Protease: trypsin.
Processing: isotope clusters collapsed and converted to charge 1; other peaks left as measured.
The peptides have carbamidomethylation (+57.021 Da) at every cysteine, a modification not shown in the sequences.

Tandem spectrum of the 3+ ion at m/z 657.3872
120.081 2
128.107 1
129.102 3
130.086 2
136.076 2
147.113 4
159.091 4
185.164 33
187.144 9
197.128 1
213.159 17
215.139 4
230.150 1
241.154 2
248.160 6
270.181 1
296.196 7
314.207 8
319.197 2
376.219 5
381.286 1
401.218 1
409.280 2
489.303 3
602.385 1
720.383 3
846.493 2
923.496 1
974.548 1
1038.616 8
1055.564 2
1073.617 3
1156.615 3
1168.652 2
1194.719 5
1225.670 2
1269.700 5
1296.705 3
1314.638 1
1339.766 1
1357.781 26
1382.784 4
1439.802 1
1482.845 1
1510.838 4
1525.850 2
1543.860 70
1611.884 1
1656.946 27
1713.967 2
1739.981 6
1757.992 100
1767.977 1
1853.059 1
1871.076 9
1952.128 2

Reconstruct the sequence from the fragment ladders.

The precursor is at m/z 657.3872, its charge is 3+, and its neutral mass is 1969.140 Da.

The y ladder begins at 19.018 (water plus a proton) and is read from the C-terminus:
y1 147.113: +128.095 = K
y2 248.160: +101.047 = T
y3 319.197: +71.037 = A
y4 376.219: +57.022 = G
y5 489.303: +113.084 = L/I
y6 602.385: +113.082 = L/I
y? 1038.616: +436.231 = unidentified residues
y? 1194.719: +156.103 = R
y? 1357.781: +163.062 = Y
y? 1543.860: +186.079 = W
y? 1656.946: +113.086 = L/I
y? 1757.992: +101.046 = T
y? 1871.076: +113.084 = L/I
Last y -> MH+ (whole peptide): 99.07 = V

Here is the b series, read from the N-terminus and starting from a proton (1.007):
b2 213.159: +212.152 = a gap that could be L/I + V
b3 314.207: +101.048 = T

Together the steps give VLTLWYR<436.231>LLGATK, with each open stretch written as its mass. Each L may be isoleucine.

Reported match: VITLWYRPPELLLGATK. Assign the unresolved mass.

The gap of 436.231 is PPEL, calculated 436.232.
Its calculated mass is 1969.140 Da, and the precursor gives 1969.140.

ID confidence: 99%
Ion assignments: 1757.99 [y15] | 1543.86 [y13] | 185.16 [a2] | 1656.95 [y14] | 1357.78 [y12] | 213.16 [b2] | 1871.08 [y16] | 187.14 [int. IT-CO] | 1038.62 [y10] | 314.21 [b3] | 296.20 [b3-H2O] | 1739.98 [y15-H2O] | 248.16 [y2] | 376.22 [y4] | 1194.72 [y11] | 147.11 [y1] | 159.09 [immonium W] | 215.14 [int. IT] | 489.30 [y5] | 129.10 [y1-H2O] | 1525.85 [y13-H2O] | 409.28 [b4-H2O] | 319.20 [y3] | 130.09 [y1-NH3] | 136.08 [immonium Y] | 197.13 [int. IT-H2O] | 230.15 [y2-H2O] | 602.39 [y6] | 1853.06 [y16-H2O] | 1339.77 [y12-H2O] | 401.22 [int. TLW]